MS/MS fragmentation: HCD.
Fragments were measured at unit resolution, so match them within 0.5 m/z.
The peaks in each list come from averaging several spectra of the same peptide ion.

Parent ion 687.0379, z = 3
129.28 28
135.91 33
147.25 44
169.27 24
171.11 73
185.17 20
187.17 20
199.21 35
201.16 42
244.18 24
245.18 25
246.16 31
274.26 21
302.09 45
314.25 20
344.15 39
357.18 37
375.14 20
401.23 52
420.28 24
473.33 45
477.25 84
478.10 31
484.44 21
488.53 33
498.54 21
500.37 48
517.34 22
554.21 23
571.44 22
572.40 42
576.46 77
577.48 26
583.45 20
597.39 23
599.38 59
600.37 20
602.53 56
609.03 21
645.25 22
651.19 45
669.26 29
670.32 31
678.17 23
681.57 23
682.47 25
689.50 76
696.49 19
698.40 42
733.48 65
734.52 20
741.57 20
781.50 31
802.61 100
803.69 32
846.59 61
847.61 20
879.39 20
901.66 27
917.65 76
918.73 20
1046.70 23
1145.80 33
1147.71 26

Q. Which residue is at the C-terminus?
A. K, lysine.

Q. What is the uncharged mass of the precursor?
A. (m/z − 1.00728) × 3 = 2058.092 Da.

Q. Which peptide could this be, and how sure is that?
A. VVDADVVTLTEALMNELVK
Probability correct: 0.99

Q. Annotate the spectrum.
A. y(1)-H2O 129.28; y(1) 147.25; b(2) 199.21; y(2) 246.16; b(3) 314.25; y(4) 488.53; b(10)-H2O^2 498.54; b(5) 500.37; a(6) 571.44; b(6) 599.38; b(6)+i 600.37; y(5) 602.53; b(7) 698.40; y(6) 733.48; y(6)+i 734.52; b(8)-H2O 781.50; y(7) 846.59; y(7)+i 847.61; y(8) 917.65; y(8)+i 918.73; y(9) 1046.70; y(10) 1147.71

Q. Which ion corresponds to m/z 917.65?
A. m/z 917.65 is labelled y(8), which refers to the last 8 residues (ALMNELVK), charge 1+.

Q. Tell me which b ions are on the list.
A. b2, b3, b5, b6 and b7.

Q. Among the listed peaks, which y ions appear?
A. y1, y2, y4, y5, y6, y7, y8, y9 and y10.